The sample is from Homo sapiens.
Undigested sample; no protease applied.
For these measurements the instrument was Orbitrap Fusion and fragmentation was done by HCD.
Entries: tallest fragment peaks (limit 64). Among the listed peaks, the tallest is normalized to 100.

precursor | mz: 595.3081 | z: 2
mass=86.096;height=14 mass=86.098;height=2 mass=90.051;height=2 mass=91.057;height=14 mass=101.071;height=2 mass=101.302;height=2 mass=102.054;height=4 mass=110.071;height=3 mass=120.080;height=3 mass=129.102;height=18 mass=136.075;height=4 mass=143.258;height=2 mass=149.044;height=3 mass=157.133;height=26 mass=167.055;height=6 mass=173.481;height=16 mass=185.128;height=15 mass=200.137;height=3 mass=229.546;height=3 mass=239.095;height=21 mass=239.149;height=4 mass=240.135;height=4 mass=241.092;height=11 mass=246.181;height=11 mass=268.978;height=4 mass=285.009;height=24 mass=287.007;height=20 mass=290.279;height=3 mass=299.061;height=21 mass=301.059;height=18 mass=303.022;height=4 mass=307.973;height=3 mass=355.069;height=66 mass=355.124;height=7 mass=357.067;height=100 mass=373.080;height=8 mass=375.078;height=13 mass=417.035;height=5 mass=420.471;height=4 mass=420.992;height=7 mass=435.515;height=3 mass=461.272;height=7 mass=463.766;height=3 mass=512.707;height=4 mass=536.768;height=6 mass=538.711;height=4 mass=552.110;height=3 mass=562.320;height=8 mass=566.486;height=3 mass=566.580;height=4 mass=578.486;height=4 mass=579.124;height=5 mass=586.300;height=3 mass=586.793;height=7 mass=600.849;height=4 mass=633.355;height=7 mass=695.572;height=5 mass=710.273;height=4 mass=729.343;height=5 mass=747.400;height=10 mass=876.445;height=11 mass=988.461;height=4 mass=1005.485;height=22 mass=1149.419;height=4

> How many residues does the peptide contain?
The peptide has 11 residues.

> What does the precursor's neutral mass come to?
The m/z less the proton mass (1.00728), all multiplied by 2, is 1188.602 Da.

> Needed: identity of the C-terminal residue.
V, that is, valine.

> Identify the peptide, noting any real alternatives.
ALEENATSQKV (secure, 99%)

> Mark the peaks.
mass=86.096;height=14 [imm L/I] mass=86.098;height=2 [?] mass=90.051;height=2 [?] mass=91.057;height=14 [?] mass=101.071;height=2 [imm Q] mass=101.302;height=2 [?] mass=102.054;height=4 [imm E] mass=110.071;height=3 [?] mass=120.080;height=3 [?] mass=129.102;height=18 [?] mass=136.075;height=4 [?] mass=143.258;height=2 [?] mass=149.044;height=3 [?] mass=157.133;height=26 [a2] mass=167.055;height=6 [?] mass=173.481;height=16 [?] mass=185.128;height=15 [b2] mass=200.137;height=3 [?] mass=229.546;height=3 [?] mass=239.095;height=21 [?] mass=239.149;height=4 [?] mass=240.135;height=4 [?] mass=241.092;height=11 [?] mass=246.181;height=11 [y2] mass=268.978;height=4 [?] mass=285.009;height=24 [?] mass=287.007;height=20 [?] mass=290.279;height=3 [?] mass=299.061;height=21 [?] mass=301.059;height=18 [?] mass=303.022;height=4 [?] mass=307.973;height=3 [?] mass=355.069;height=66 [?] mass=355.124;height=7 [?] mass=357.067;height=100 [?] mass=373.080;height=8 [?] mass=375.078;height=13 [?] mass=417.035;height=5 [?] mass=420.471;height=4 [?] mass=420.992;height=7 [?] mass=435.515;height=3 [?] mass=461.272;height=7 [y4] mass=463.766;height=3 [?] mass=512.707;height=4 [?] mass=536.768;height=6 [b10 2+] mass=538.711;height=4 [?] mass=552.110;height=3 [?] mass=562.320;height=8 [y5] mass=566.486;height=3 [?] mass=566.580;height=4 [?] mass=578.486;height=4 [?] mass=579.124;height=5 [?] mass=586.300;height=3 [precursor-H2O 2+] mass=586.793;height=7 [precursor-NH3 2+] mass=600.849;height=4 [?] mass=633.355;height=7 [y6] mass=695.572;height=5 [?] mass=710.273;height=4 [?] mass=729.343;height=5 [b7] mass=747.400;height=10 [y7] mass=876.445;height=11 [y8] mass=988.461;height=4 [y9-NH3] mass=1005.485;height=22 [y9] mass=1149.419;height=4 [?]

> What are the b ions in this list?
b2, b7 and b10.

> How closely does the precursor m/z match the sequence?
Calculation gives m/z 595.3066, hence an error of +2.5 ppm.

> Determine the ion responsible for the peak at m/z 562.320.
Peak m/z 562.320 -> y5: the last 5 residues (TSQKV), charge 1+.